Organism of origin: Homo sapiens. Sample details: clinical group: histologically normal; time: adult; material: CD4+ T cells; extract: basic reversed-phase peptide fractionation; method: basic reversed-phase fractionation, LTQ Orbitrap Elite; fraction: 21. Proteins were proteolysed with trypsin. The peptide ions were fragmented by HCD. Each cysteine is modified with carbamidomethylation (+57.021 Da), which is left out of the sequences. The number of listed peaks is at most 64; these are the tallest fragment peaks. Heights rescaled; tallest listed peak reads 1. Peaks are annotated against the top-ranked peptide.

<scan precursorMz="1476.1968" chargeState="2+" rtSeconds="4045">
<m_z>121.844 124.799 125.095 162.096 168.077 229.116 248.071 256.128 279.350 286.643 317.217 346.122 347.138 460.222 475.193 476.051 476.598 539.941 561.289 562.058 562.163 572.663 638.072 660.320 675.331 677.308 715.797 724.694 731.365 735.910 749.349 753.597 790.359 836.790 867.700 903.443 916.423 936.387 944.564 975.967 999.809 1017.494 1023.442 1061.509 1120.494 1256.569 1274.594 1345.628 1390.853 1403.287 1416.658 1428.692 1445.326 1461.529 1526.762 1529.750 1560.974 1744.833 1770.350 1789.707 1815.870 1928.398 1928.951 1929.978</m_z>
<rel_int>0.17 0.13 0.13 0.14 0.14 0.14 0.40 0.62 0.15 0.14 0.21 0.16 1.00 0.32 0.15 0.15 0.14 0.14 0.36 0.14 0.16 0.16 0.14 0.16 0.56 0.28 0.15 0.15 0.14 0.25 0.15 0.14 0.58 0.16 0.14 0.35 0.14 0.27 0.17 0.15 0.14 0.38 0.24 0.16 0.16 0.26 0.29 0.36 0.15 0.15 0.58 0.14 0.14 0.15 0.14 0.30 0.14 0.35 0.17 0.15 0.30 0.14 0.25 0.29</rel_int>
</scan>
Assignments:
248.071 → b2
317.217 → y3
347.138 → b3
460.222 → b4
561.289 → y5
675.331 → y6
790.359 → y7
903.443 → y8
1017.494 → y9
1023.442 → b9
1256.569 → y11-H2O
1274.594 → y11
1345.628 → y12
1416.658 → y13
1529.750 → y14
1744.833 → y16
1815.870 → y17
1928.951 → y18
Proposed sequence: SCVLFNCAALASQIAAEQNLDNDEGLK
Chance of being right: 99%
Chemical formula: C123H199N35O45S2
Calculated mass: 2950.3801 Da
Explained intensity: 48%
Source protein: Programmed cell death 6-interacting protein (PDCD6IP, Q8WUM4)
Protein positions: 121-147
Species: Homo sapiens
Measured neutral mass: 2950.379 Da